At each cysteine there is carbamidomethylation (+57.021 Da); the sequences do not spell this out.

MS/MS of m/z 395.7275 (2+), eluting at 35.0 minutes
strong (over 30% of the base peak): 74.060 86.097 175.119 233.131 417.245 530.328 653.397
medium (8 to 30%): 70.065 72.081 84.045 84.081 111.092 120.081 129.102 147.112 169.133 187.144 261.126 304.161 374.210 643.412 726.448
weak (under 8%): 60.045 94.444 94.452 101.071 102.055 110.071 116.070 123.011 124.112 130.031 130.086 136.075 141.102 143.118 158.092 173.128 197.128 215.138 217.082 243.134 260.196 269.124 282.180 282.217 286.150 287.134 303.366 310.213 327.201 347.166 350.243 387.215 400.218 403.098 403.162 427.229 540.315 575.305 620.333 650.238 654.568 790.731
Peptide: IM[+15.9949]LGVNK (65%)
Precursor neutral mass: 789.440 Da
Peaks accounted for: {"imm V": 72.08, "imm K-NH3": 84.08, "imm L/I": 86.10, "y1-H2O": 129.10, "y1-NH3": 130.09, "y1": 147.11, "b2-CH4SO": 197.13, "a2": 233.13, "b2": 261.13, "b3-CH4SO": 310.21, "b3": 374.21, "precursor-NH3 2+": 387.22, "y4-NH3": 400.22, "y4": 417.25, "y5": 530.33}

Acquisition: The analysed material came from Schistosoma mansoni. The sample: material: esophageal fragment of adult worm; time: adult, 45 days after mouse infection. Protein digestion was performed with trypsin. Instrument: Q Exactive HF.